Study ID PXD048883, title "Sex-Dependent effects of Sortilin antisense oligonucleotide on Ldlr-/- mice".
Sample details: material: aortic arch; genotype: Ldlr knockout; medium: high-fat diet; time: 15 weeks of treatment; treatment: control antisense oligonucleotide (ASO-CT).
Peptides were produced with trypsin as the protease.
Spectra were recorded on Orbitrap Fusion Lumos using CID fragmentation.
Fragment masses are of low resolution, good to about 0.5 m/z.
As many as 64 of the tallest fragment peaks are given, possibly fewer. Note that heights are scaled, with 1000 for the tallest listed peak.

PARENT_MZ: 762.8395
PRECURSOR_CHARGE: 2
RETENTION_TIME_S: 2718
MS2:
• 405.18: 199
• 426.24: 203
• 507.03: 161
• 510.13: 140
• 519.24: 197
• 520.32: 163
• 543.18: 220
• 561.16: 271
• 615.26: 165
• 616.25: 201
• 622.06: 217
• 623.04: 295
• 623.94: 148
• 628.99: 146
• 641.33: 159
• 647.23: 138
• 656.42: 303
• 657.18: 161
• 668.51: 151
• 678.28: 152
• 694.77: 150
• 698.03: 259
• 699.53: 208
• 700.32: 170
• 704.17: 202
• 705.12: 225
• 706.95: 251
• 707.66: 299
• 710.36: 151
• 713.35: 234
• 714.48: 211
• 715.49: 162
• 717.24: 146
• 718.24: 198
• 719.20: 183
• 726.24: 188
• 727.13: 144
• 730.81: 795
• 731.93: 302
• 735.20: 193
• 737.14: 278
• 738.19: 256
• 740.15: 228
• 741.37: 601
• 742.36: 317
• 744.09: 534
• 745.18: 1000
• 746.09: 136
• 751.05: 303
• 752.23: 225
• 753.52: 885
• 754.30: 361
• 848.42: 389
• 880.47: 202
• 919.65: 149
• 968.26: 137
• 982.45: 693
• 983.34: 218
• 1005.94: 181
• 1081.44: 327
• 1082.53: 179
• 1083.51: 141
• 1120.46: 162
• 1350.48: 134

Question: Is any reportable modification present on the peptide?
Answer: Yes. On the peptide: oxidation on M8.

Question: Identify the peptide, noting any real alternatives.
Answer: DQSLVEDM(ox)DAMVR
Reliability: good, 95%
Other contenders: none in contention

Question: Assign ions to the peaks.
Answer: 405.18 is y3 | 982.45 is y8 | 1081.44 is y9 | 641.33 is y11 2+ | 543.18 is b5 | 1120.46 is b10 | 1350.48 is b12 | 426.24 is b4-H2O | 753.52 is p-H2O 2+ | 983.34 is y8 isotope | 1082.53 is y9 isotope